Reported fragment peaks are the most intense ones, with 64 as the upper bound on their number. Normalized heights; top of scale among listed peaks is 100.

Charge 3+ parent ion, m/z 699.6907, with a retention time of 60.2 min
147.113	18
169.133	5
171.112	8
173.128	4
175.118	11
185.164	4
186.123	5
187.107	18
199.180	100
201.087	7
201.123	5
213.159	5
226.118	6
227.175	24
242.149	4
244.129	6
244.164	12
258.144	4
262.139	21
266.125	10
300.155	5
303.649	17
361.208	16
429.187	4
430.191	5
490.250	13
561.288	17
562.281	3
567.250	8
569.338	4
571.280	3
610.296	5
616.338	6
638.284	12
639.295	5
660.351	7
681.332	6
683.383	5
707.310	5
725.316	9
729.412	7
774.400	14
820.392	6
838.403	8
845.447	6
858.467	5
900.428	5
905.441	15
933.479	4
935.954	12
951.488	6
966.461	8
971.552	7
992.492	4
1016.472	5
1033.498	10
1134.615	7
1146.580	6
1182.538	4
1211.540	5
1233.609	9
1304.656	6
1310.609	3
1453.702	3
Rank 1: IIGAK[Carboxymethyl]DHASIQMNVAEVDK
Posterior probability: 70%
Measured neutral mass: 2096.050 Da
Ion assignments: 147.113 [y1], 171.112 [internal IG], 173.128 [internal SI-CO], 199.180 [a2], 201.087 [internal AE], 201.123 [internal SI], 227.175 [b2], 242.149 [internal IQ], 244.129 [y2-H2O], 258.144 [internal AK[Carboxymethyl]], 262.139 [y2], 300.155 [internal VAE], 361.208 [y3], 430.191 [internal GAK[Carboxymethyl]D], 490.250 [y4], 561.288 [y5], 660.351 [y6], 774.400 [y7], 905.441 [y8], 933.479 [b9-H2O], 935.954 [y17++], 951.488 [b9], 992.492 [y18++], 1016.472 [y9-NH3], 1033.498 [y9], 1146.580 [y10], 1233.609 [y11], 1304.656 [y12]

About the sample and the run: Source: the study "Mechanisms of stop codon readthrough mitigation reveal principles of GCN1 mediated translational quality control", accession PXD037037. Species in the dataset: Caenorhabditis elegans and Homo sapiens. Proteolysis: trypsin. Setup: Q Exactive HF, HCD.